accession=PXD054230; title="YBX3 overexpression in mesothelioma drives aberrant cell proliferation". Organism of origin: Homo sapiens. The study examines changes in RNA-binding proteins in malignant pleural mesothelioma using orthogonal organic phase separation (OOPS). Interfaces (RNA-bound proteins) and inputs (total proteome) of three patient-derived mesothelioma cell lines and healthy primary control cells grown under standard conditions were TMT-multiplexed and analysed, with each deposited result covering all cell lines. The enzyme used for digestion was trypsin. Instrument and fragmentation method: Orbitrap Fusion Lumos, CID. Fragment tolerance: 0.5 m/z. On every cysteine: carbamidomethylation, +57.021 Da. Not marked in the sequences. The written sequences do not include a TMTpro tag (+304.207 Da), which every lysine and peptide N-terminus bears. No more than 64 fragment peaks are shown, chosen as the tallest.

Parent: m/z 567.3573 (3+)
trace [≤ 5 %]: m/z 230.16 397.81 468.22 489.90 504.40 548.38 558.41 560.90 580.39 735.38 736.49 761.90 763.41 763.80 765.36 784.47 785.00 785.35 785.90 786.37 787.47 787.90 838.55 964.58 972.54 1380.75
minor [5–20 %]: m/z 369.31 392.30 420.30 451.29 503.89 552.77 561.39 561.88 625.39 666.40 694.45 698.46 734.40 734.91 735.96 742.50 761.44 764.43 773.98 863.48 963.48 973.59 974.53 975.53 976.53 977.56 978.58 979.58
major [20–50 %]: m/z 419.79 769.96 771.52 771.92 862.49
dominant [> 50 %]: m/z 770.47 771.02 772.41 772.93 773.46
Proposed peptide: KTPANEK
Assignment confidence: 90%
Molecular formula: C57[13C]21H133N13[15N]6O21; Calculated mass: 1699.0450 Da; Matched intensity: 14%; Bond coverage: 5 of 6; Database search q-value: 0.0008; Protein's organism: Homo sapiens; Neutral mass: 1699.050 Da
Ions assigned: b1++ 369.31, b2++ 419.79, y1+ 451.29, b4++ 503.89, b5++ 560.90, y2+ 580.39, b6++ 625.39, y3+ 694.45, b2+ 838.55, y5+ 862.49, y5+ isotope 863.48, y6+ 963.48, y6+ isotope 964.58